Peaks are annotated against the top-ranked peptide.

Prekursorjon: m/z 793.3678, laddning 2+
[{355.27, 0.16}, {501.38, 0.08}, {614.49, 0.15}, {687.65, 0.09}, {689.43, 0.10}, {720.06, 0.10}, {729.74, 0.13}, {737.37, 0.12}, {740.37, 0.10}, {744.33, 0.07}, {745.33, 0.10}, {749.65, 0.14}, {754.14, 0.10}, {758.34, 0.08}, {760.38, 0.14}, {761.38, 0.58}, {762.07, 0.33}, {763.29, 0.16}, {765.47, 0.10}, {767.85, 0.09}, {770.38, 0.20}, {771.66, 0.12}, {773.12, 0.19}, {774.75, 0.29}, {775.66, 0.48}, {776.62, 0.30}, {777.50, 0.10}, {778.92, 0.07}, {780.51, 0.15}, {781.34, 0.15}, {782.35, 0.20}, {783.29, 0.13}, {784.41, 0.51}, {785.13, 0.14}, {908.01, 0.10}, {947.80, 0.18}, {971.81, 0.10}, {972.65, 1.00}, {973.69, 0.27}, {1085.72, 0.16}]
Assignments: 689.43 = y5; 972.65 = y8 +PAD; 1085.72 = y9 +L; 501.38 = b5; 614.49 = b6 +L; 355.27 = b4-H2O; 765.47 = b8-NH3; 784.41 = precursor-H2O(2+); 973.69 = y8 13C
Match: [Acetyl]-ATSAQLPADEHM[Oxidation]TR, good
Modifications: acetylation on the N-terminus and oxidation on M12
Theoretical neutral mass: 1584.7202 Da
Cleavages seen: 3 of 13
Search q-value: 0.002
Species: Selaginella moellendorffii

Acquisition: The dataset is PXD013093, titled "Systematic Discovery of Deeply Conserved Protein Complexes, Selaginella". In terms of species, the sample is from Selaginella moellendorffii. Recorded for this sample: run type: fraction series; material: green tissue; extract: native protein extract, size exclusion chromatography; fraction: SEC fraction 20. For digestion, trypsin was used. The measurements were made on Orbitrap Fusion Lumos. MS2 resolution: low (0.5 m/z tolerance).